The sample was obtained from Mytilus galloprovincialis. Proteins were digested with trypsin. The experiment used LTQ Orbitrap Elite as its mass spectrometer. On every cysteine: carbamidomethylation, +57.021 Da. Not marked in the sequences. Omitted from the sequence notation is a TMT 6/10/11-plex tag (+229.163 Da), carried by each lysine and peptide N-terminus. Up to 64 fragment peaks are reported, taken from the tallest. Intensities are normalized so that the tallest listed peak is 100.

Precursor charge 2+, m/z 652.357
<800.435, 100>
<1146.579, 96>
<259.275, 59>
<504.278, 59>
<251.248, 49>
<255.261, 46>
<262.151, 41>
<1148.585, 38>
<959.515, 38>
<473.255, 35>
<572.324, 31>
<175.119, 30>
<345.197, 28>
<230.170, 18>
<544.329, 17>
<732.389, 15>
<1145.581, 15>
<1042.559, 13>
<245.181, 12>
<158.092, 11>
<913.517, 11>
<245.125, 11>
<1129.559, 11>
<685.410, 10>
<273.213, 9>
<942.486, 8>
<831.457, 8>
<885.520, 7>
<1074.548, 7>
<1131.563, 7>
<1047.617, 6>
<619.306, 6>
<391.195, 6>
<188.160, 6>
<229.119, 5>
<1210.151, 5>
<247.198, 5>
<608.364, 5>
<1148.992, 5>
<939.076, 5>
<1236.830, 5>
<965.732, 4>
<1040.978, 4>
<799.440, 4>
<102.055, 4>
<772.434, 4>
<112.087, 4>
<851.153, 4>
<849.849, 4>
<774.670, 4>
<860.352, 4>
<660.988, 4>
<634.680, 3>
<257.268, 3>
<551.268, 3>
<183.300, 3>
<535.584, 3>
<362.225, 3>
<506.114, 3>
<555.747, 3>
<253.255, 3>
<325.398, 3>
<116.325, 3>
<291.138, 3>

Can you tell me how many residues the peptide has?
9 residues long.

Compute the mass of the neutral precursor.
Computed: 1302.699 Da. Method: (m/z − 1.00728) × 2.

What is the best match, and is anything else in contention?
1) DQVIDLESR (99%)

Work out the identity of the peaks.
{"b5": 800.435, "y4": 504.278, "y2": 262.151, "y8": 959.515, "b2": 473.255, "b3": 572.324, "y1": 175.119, "b1": 345.197, "whole tag": 230.170, "a3": 544.329, "y6": 732.389, "b7": 1042.559, "y1-17": 158.092, "b6": 913.517, "y2-17": 245.125, "b4": 685.410, "y8-17": 942.486, "y7": 831.457, "a6": 885.520, "y5": 619.306, "y3": 391.195, "int. ID": 229.119, "Imm-E": 102.055, "Imm-R-17": 112.087}

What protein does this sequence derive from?
Dynein heavy chain, axonemal (MGAL_10B063050, A0A8B6DPS1), residues 771 to 779; number of other genes with the same peptide: 2.

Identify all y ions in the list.
y1, y2, y3, y4, y5, y6, y7 and y8.

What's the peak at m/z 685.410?
Peak at m/z 685.410, assigned b4: the first 4 residues (DQVI), charge 1+.